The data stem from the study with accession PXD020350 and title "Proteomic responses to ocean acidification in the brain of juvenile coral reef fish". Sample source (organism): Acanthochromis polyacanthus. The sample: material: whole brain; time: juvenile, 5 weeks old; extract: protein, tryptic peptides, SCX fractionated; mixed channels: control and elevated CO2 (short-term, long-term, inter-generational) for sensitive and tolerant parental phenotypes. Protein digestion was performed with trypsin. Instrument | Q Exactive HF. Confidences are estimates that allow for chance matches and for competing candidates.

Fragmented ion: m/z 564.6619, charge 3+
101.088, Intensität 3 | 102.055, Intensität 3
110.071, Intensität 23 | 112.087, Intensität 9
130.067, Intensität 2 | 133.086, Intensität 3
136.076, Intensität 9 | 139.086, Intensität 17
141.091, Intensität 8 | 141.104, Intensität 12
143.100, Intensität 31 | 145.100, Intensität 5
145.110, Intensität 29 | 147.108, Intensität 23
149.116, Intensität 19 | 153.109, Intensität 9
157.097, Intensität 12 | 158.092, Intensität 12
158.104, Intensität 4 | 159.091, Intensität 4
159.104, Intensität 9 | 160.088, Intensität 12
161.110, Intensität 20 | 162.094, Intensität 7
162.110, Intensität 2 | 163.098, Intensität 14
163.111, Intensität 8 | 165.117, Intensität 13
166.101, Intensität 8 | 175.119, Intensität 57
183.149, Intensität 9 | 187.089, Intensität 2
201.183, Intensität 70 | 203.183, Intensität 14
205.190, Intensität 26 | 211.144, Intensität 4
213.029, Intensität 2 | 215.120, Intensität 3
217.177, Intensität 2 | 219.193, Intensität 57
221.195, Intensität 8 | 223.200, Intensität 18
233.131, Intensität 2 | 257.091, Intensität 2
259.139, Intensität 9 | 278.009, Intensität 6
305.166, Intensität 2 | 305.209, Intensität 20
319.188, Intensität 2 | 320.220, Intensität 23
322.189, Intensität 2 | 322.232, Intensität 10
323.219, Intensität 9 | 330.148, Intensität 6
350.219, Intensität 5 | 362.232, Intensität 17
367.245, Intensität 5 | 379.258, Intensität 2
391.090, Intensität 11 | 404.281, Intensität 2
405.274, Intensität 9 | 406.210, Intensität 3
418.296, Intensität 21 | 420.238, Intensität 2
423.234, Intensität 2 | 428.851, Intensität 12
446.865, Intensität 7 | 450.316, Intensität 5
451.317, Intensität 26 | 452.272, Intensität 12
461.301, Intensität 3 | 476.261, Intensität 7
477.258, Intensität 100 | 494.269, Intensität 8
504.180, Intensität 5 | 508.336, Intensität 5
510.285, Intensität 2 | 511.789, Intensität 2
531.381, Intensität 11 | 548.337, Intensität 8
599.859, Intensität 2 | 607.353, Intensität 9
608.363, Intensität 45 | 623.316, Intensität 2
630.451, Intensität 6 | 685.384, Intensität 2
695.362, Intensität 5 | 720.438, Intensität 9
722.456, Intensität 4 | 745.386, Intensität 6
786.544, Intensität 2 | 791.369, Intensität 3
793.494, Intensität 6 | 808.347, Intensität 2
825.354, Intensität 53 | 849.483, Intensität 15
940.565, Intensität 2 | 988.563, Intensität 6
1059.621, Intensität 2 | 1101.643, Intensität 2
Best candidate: (itraq8)-GDPLREIIAFTR
P(correct): 0.99
Mods: an iTRAQ 8-plex tag on the N-terminus
Error: -2.0 ppm
Bond coverage: 8 of 11
Protein: Basic leucine zipper and W2 domains 1a (A0A3Q1FL45)
Position in protein: 268-279
Protein's organism: Acanthochromis polyacanthus
Measured neutral mass: 1690.964 Da
Ion assignments: 102.055 Imm-E | 112.087 Imm-R-NH3 | 158.092 y1-NH3 | 175.119 y1 | 259.139 y2-NH3 | 305.209 whole tag | 362.232 b1 | 367.245 int. PLR | 406.210 y3-NH3 | 423.234 y3 | 476.261 y4-H2O | 477.258 b2 | 494.269 y4 | 599.859 b8²⁺ | 607.353 y5 | 608.363 y10²⁺ | 720.438 y6 | 722.456 int. PLREII | 849.483 y7 | 988.563 y8-NH3 | 1101.643 y9-NH3